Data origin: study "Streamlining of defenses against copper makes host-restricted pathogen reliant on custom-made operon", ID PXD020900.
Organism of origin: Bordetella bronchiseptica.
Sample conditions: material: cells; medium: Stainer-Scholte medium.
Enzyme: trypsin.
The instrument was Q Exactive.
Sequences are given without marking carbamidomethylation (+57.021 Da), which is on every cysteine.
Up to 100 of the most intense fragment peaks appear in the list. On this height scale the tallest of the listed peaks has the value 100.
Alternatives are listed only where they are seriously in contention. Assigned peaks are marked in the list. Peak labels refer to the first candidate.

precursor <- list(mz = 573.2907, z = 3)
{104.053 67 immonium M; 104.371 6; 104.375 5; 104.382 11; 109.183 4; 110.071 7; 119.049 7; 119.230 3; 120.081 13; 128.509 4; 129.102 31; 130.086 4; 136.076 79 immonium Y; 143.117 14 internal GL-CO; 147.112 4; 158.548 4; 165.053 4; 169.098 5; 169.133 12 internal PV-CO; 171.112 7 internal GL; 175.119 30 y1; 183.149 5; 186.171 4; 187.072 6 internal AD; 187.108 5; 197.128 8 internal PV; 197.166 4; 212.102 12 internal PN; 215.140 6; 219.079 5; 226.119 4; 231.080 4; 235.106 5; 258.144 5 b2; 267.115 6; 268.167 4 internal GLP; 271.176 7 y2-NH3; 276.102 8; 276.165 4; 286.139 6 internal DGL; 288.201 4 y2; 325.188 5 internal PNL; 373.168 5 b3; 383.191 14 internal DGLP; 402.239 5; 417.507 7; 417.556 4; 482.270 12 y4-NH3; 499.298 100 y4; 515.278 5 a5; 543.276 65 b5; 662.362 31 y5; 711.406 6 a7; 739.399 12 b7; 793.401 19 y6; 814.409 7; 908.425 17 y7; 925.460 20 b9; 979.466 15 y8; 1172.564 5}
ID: KEDGLPVADMYPNLR (0.99)
Chemical formula: C75H120N20O24S
Theoretical neutral mass: 1716.8505 Da
Share of listed intensity explained: 75%
Cleavages seen: 10 of 14
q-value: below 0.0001
Protein match: N-acetyl-gamma-glutamyl-phosphate reductase (argC, Q7WFC5)
Location: 43-57
Organism: Bordetella bronchiseptica
Observed mass: 1716.850 Da